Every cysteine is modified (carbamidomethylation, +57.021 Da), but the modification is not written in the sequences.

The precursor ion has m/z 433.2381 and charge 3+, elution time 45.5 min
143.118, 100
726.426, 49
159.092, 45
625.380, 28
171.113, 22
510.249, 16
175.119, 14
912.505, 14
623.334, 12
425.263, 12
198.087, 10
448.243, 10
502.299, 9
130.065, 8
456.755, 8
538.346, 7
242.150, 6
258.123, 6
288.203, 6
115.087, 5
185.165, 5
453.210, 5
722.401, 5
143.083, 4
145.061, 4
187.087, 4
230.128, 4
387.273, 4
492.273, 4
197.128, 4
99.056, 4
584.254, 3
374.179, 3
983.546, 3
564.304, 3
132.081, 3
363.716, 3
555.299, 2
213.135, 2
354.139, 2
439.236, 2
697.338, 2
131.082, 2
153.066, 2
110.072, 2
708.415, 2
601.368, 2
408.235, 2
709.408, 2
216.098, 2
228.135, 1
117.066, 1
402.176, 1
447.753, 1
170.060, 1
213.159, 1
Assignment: GLGSAWTSLHLR, probability 99%
Modified residues: none
Elemental formula: C58H92N18O16
Theoretical neutral mass: 1296.6939 Da
Intensity explained: 76%
Bonds covered: 10 of 11
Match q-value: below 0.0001
Protein's organism: Frankia alni
Measured neutral mass: 1296.692 Da
Order not shown by the fragments: G1-L2
Annotated peaks: {"175.119": "y1 +R", "288.203": "y2 +L", "425.263": "y3 +H", "213.135": "y3^2", "538.346": "y4 +L", "625.380": "y5 +S", "726.426": "y6 +T", "363.716": "y6^2", "912.505": "y7 +W", "456.755": "y7^2", "983.546": "y8 +A", "492.273": "y8^2", "564.304": "y10^2 +GS", "171.113": "b2 +GL", "228.135": "b3 +G", "408.235": "y3-17", "708.415": "y6-18", "709.408": "y6-17", "447.753": "y7-18^2", "448.243": "y7-17^2", "555.299": "y10-18^2", "143.118": "a2", "117.066": "GS-28 internal", "145.061": "GS internal", "198.087": "GSA-18 internal", "216.098": "GSA internal", "230.128": "AW-28 internal", "258.123": "AW internal", "402.176": "GSAW internal", "110.072": "immonium H", "159.092": "immonium W"}
Probably mixed in: AAVLGFMR, 2+, precursor 432.74. Ions: b2 143.083, b3 242.150, y4 510.249, y5 623.334, y6 722.401

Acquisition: The sample was obtained from Frankia alni ACN14a. Recorded for this sample: strain: ACN14a. The enzyme used for digestion was trypsin. Acquisition instrument: Q Exactive.